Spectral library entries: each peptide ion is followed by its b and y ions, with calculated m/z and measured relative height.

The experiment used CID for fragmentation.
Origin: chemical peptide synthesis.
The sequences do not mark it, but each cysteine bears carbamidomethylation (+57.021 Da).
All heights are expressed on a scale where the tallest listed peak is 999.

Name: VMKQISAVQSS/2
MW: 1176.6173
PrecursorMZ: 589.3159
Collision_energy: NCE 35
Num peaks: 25
193.082 54 y2
231.116 48 b2
321.140 345 y3
344.197 5 b6++
359.211 39 b3
379.715 12 b7++
420.209 199 y4
429.249 32 b8++
474.261 45 y9++
487.270 120 b4
491.246 124 y5
493.279 149 b9++
536.795 477 b10++
539.782 51 y10++
578.278 445 y6
600.354 513 b5
687.386 249 b6
691.362 68 y7
758.423 486 b7
819.421 105 y8
857.491 999 b8
947.516 282 y9
985.550 338 b9
1072.582 4 b10
1078.556 12 y10

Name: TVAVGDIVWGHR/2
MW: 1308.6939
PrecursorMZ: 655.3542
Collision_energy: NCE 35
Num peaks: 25
201.123 59 b2
272.160 133 b3
312.178 29 y2
369.199 156 y3
371.229 48 b4
384.219 6 y6++
428.250 15 b5
441.733 10 y7++
470.243 56 y8++
519.778 176 y9++
543.277 42 b6
555.279 999 y4
555.296 999 y10++
568.298 6 b11++
604.830 36 y11++
755.430 35 b8
767.431 128 y6
882.458 97 y7
939.480 524 y8
941.509 33 b9
998.531 15 b10
1038.548 102 y9
1109.585 166 y10
1135.589 42 b11
1208.653 1 y11

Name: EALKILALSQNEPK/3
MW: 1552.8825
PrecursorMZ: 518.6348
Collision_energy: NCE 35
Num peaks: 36
147.113 4 y1
187.108 35 y3++
201.087 15 b2
244.129 345 y4++
244.166 345 y2
278.179 3 b5++
308.158 62 y5++
314.171 7 b3
334.721 10 b6++
351.674 659 y6++
370.239 16 b7++
373.208 83 y3
408.217 563 y7++
426.781 93 b8++
442.266 11 b4
443.735 325 y8++
470.297 128 b9++
487.251 408 y4
500.277 180 y9++
534.327 19 b10++
555.350 6 b5
556.819 61 y10++
591.348 13 b11++
615.310 473 y5
620.867 74 y11++
668.434 38 b6
677.409 54 y12++
702.342 999 y6
704.396 65 b13++
712.927 19 y13++
739.471 110 b7
815.426 176 y7
852.555 79 b8
886.463 116 y8
939.587 6 b9
999.547 1 y9

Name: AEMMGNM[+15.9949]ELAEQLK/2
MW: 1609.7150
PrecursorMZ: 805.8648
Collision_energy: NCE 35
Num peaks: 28
260.197 41 y2
332.127 127 b3
388.255 113 y3
463.168 65 b4
489.252 5 y8++
517.298 312 y4
520.189 36 b5
546.274 11 y9++
574.784 25 y10++
588.335 457 y5
634.232 37 b6
640.305 462 y11++
701.419 146 y6
705.825 999 y12++
770.346 37 y13++
781.268 71 b7
830.462 193 y7
910.310 53 b8
977.497 153 y8
1023.394 180 b9
1091.540 182 y9
1094.432 222 b10
1148.562 908 y10
1223.474 160 b11
1279.602 242 y11
1351.533 99 b12
1410.643 53 y12
1464.617 147 b13

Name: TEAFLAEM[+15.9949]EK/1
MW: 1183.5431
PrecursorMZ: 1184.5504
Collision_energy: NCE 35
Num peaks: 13
423.191 523 y3
449.203 29 b4
552.233 235 y4
562.287 75 b5
623.271 769 y5
633.324 103 b6
736.355 477 y6
762.367 374 b7
883.423 327 y7
909.402 160 b8
954.460 999 y8
1038.445 354 b9
1083.503 34 y9

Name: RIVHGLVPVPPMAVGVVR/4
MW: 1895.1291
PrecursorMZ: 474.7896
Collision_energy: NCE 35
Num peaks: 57
169.445 30 b4+++
175.119 72 y1
185.134 26 b3++
187.132 14 y3++
188.452 2 b5+++
226.147 10 b6+++
259.169 10 b7+++
265.176 85 y5++
270.192 10 b2
274.187 51 y2
282.174 18 b5++
291.520 13 b8+++
300.695 104 y6++
324.543 32 b9+++
338.716 23 b6++
356.894 311 b10+++
366.215 10 y7++
369.261 14 b3
373.256 98 y3
388.250 175 b7++
389.245 382 b11+++
414.742 43 y8++
430.277 641 y4
432.925 202 b12+++
436.777 124 b8++
456.604 723 b13+++
463.268 907 y9++
486.311 999 b9++
506.320 14 b4
508.634 58 b15+++
509.966 7 y15+++
512.802 10 y10++
529.346 186 y5
534.837 57 b10++
541.657 50 b16+++
561.329 48 y11++
563.341 19 b5
574.680 58 b17+++
580.683 35 y17+++
583.364 24 b11++
600.383 144 y6
610.863 40 y12++
648.884 255 b12++
667.405 8 y13++
676.425 16 b6
684.403 618 b13++
731.423 33 y7
764.445 4 y15++
775.494 83 b7
813.979 1 y16++
828.476 92 y8
861.516 1 b17++
870.521 2 y17++
872.547 1 b8
925.529 3 y9
971.615 5 b9
1165.720 2 b11

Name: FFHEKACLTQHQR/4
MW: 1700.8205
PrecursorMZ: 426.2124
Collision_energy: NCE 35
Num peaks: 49
147.417 2 y3+++
152.092 2 y2++
175.119 15 y1
190.103 1 y4+++
220.622 23 y3++
230.452 2 b5+++
254.131 2 b6+++
261.480 2 y6+++
281.126 1 b4++
284.651 3 y4++
295.144 46 b2
303.178 53 y2
307.474 1 b7+++
314.824 3 y7+++
335.175 11 y5++
338.503 11 y8+++
345.169 10 b8+++
345.174 10 b5++
378.852 8 b9+++
380.692 12 b6++
381.201 16 y9+++
391.717 32 y6++
421.538 1 b10+++
432.203 14 b3
440.236 50 y3
460.708 2 b7++
467.224 11 b11+++
469.902 999 y11+++
471.732 33 y7++
507.251 49 y8++
509.910 9 b12+++
517.250 11 b8++
561.246 8 b4
567.774 7 b9++
568.295 28 y4
571.298 32 y9++
631.803 16 b10++
635.820 46 y10++
669.343 13 y5
689.341 5 b5
700.332 2 b11++
704.349 3 y11++
760.378 1 b6
764.362 1 b12++
782.427 2 y6
920.408 1 b7
1013.495 1 y8
1033.492 1 b8
1134.540 1 b9

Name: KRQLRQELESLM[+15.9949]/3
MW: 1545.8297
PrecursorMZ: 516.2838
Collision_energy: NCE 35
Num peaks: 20
166.053 70 y1
279.137 16 y2
285.203 1 b2
341.727 2 b5++
366.169 9 y3
405.756 2 b6++
413.262 1 b3
470.278 14 b7++
495.212 160 y4
511.253 1 y8++
526.820 15 b8++
591.341 64 b9++
608.296 2 y5
634.857 34 b10++
682.447 150 b5
691.399 999 b11++
709.875 5 y11++
810.506 1 b6
865.397 1 y7
939.548 1 b7

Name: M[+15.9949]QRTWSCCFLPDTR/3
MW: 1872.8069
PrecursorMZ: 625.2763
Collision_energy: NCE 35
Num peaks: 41
175.119 1 y1
196.100 1 y3++
216.605 3 b3++
244.627 46 y4++
267.129 3 b4++
276.101 343 b2
276.167 343 y2
301.169 27 y5++
360.168 19 b5++
374.703 22 y6++
391.194 24 y3
403.684 57 b6++
432.202 38 b3
454.718 55 y7++
483.700 86 b7++
488.246 999 y4
533.250 45 b4
534.734 154 y8++
563.715 104 b8++
578.250 98 y9++
601.330 329 y5
637.249 202 b9++
671.289 67 y10++
693.791 694 b10++
719.329 98 b5
721.813 19 y11++
742.318 19 b11++
748.399 338 y6
799.831 227 b12++
799.864 227 y12++
806.361 96 b6
850.355 32 b13++
863.893 23 y13++
908.429 157 y7
966.392 52 b7
1068.460 19 y8
1126.423 25 b8
1155.492 2 y9
1273.491 23 b9
1386.575 18 b10
1442.619 1 y11

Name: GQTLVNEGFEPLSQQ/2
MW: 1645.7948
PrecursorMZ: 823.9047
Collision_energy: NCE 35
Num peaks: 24
275.135 22 y2
287.135 12 b3
362.167 116 y3
400.219 35 b4
475.251 7 y4
499.287 373 b5
572.304 999 y5
613.330 53 b6
701.346 442 y6
742.373 185 b7
799.394 24 b8
848.415 35 y7
905.436 326 y8
946.463 328 b9
1034.479 136 y9
1075.505 820 b10
1148.522 770 y10
1172.558 7 b11
1247.590 138 y11
1285.642 276 b12
1360.674 28 y12
1372.674 78 b13
1461.722 2 y13
1500.733 110 b14

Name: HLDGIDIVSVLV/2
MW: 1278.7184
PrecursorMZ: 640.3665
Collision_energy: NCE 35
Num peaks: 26
231.170 65 y2
251.150 1 b2
326.158 2 b6++
330.239 6 y3
366.177 3 b3
382.701 3 b7++
417.271 34 y4
423.199 1 b4
432.235 12 b8++
475.751 16 b9++
516.339 499 y5
525.285 204 b10++
536.283 14 b5
581.827 999 b11++
629.423 3 y6
651.310 5 b6
744.450 9 y7
764.394 37 b7
857.534 2 y8
863.462 88 b8
914.556 1 y9
950.494 21 b9
1029.583 2 y10
1049.563 228 b10
1142.667 1 y11
1162.647 7 b11

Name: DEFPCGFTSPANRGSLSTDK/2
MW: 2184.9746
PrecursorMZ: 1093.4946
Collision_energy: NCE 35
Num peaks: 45
363.187 29 y3
392.145 5 b3
450.219 58 y4
489.198 4 b4
563.304 54 y5
573.299 13 y11++
616.815 5 y12++
649.229 8 b5
650.336 44 y6
667.339 12 y13++
706.250 16 b6
707.357 51 y7
740.320 4 b13++
740.873 11 y14++
769.384 46 y15++
812.346 10 b15++
849.399 44 y16++
853.319 47 b7
863.458 48 y8
868.888 21 b16++
897.926 908 y17++
912.404 10 b17++
954.366 64 b8
971.460 734 y18++
977.501 71 y9
1020.442 105 b19++
1035.981 999 y19++
1041.398 72 b9
1048.538 40 y10
1138.451 3 b10
1145.591 368 y11
1209.488 10 b11
1232.623 218 y12
1333.671 188 y13
1479.632 58 b13
1480.739 74 y14
1536.654 21 b14
1537.760 93 y15
1623.686 47 b15
1697.791 28 y16
1736.770 83 b16
1794.844 82 y17
1823.802 41 b17
1924.849 33 b18
1941.912 4 y18